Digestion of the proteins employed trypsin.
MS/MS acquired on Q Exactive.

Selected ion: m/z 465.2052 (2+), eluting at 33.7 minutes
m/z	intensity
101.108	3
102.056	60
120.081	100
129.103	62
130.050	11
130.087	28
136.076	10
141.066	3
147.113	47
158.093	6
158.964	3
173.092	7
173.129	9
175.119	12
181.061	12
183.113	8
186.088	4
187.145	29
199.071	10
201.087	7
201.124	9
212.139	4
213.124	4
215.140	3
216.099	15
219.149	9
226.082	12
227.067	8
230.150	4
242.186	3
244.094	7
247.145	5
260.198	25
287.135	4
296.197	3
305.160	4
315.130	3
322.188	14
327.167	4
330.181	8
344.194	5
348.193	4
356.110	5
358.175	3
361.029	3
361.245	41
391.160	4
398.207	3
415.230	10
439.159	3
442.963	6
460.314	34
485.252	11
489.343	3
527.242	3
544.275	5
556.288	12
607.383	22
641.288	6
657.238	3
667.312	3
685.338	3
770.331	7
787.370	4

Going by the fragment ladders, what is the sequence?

At charge 2+, a precursor m/z of 465.2052 gives a neutral mass of 928.396 Da.

The y ions, taken from the C-terminus, build up from water plus a proton (19.018):
y1 175.119: +156.101 = R
y2 322.188: +147.069 = F
y3 485.252: +163.064 = Y
y4 556.288: +71.036 = A
y5 685.338: +129.050 = E
From the final y ion to the whole peptide (MH+): 244.07 = possibly D + E

What the steps support is [244.07]EAYFR; they leave the rest open.

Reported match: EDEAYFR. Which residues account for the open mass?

244.07: ED, 244.070 by calculation
Whole peptide: calculated 928.393 Da, measured 928.396.

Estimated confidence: 0.99
Identified fragments: 120.08 Imm-F, 102.06 a(1), 322.19 y(2), 175.12 y(1), 556.29 y(4), 485.25 y(3), 136.08 Imm-Y, 227.07 b(2)-H2O, 158.09 y(1)-NH3, 356.11 b(3)-H2O, 305.16 y(2)-NH3, 667.31 y(5)-H2O, 685.34 y(5)